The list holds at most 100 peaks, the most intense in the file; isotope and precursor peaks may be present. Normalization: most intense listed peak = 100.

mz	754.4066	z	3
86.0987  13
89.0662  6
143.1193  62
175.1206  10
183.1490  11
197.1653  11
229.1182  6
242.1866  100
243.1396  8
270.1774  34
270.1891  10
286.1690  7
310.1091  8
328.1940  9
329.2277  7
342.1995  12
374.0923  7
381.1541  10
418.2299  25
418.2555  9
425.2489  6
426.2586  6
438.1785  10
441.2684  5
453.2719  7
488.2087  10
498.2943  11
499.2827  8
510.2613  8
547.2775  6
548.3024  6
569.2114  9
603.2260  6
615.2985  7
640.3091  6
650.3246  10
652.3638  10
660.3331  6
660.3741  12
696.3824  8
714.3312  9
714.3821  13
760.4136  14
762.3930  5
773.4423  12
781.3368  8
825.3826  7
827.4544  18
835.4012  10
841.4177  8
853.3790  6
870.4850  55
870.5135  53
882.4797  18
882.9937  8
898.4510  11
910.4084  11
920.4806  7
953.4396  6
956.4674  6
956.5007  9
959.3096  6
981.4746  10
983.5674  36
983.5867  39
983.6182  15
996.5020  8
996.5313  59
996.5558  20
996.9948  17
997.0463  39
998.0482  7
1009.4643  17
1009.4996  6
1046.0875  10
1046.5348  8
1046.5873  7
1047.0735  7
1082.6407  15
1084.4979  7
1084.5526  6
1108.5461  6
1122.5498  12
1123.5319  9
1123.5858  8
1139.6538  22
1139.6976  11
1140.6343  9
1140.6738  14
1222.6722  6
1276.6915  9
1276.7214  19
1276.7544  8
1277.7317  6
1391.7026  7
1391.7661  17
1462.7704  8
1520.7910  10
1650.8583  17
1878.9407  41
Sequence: (+57.02)-IVIDLMGADHGVLPIIEGVSR 80%
Peak assignments: 86.0987 -> imm. L/I, 143.1193 -> a1, 175.1206 -> y1, 229.1182 -> internal ID, 242.1866 -> a2, 270.1774 -> b2, 342.1995 -> internal IDL, 381.1541 -> internal GADH, 441.2684 -> internal VIDL, 453.2719 -> internal PIIE, 498.2943 -> b4, 547.2775 -> y5, 660.3741 -> y6, 696.3824 -> b13^2+, 760.4136 -> y15^2+, 773.4423 -> y7, 870.4850 -> b8, 870.5135 -> y8, 882.4797 -> y17^2+, 983.5867 -> y9, 996.5313 -> y19^2+, 1046.0875 -> y20^2+, 1046.5873 -> y20^2+ isotope, 1082.6407 -> y10, 1122.5498 -> b10, 1139.6976 -> y11, 1276.7214 -> y12, 1277.7317 -> y12 isotope, 1391.7661 -> y13, 1462.7704 -> y14, 1650.8583 -> y16, 1878.9407 -> y18

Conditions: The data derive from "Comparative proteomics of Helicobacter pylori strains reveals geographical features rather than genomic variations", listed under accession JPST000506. The sample: organism: Helicobacter pylori. Proteins were proteolysed with trypsin.